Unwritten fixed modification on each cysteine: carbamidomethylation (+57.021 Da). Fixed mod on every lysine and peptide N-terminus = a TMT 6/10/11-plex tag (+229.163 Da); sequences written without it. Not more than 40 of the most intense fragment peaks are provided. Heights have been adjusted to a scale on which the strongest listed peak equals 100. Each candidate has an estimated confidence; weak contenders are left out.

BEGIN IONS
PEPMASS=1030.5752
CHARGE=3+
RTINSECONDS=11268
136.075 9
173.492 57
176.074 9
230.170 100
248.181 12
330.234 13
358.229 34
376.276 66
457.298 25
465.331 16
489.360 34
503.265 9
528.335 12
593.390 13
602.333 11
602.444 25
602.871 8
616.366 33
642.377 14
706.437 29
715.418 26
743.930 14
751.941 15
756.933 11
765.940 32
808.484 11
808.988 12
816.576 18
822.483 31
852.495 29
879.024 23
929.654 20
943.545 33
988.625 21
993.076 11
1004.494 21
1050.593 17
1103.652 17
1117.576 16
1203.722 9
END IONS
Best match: DGTVLCELIN(deam)GLYPEGQAPVKK (favoured)
Annotated peaks: 376.276 [y1], 929.654 [y4], 465.331 [y4++], 593.390 [y7++], 706.437 [y9++], 503.265 [b3], 602.333 [b4], 715.418 [b5], 1004.494 [b7], 1117.576 [b8], 136.075 [imm. Y], 230.170 [tag ion]

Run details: Source species: Sus scrofa domesticus. Conditions of this sample: strain: Large White; material: myocardial tissue. Digested with trypsin. Setup: Orbitrap Fusion, HCD.